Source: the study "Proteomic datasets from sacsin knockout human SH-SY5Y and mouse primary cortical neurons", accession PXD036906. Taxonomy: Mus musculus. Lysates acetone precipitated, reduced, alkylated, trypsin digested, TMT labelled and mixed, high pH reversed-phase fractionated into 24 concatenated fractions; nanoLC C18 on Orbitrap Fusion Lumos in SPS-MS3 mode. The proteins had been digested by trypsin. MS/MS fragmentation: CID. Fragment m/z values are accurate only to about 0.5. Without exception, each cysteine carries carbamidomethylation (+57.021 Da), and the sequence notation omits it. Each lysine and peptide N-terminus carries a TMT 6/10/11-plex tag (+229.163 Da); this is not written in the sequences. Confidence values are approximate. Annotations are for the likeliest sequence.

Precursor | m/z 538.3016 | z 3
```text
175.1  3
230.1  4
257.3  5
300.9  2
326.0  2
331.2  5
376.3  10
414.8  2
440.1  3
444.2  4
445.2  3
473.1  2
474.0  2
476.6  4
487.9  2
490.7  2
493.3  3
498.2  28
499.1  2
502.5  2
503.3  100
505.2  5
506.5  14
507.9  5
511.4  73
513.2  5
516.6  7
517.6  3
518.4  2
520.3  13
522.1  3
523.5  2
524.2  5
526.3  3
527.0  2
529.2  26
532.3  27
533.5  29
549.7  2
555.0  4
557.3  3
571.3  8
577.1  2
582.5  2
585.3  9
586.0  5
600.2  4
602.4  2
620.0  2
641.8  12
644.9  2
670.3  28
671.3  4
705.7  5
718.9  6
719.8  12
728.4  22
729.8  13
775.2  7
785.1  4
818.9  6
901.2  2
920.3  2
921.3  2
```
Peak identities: 670.3 b11(2+) | 532.3 prec-H2O(3+) | 529.2 b8(2+) | 728.4 y7 | 641.8 b10(2+) | 719.8 b12(2+) | 585.3 b9(2+) | 331.2 y3 | 444.2 y4 | 175.1 y1 | 557.3 y5
Ranked matches: {"ARPNCGGNLLGVR": "very strong, 99%"}
Formula: C64[13C]4H118N23[15N]O19S
Theoretical neutral mass: 1611.8830 Da
Error: -0.0 ppm
Source protein: Aggrecan core protein (Acan, Q61282)
Position in protein: 314-326
Neutral mass: 1611.883 Da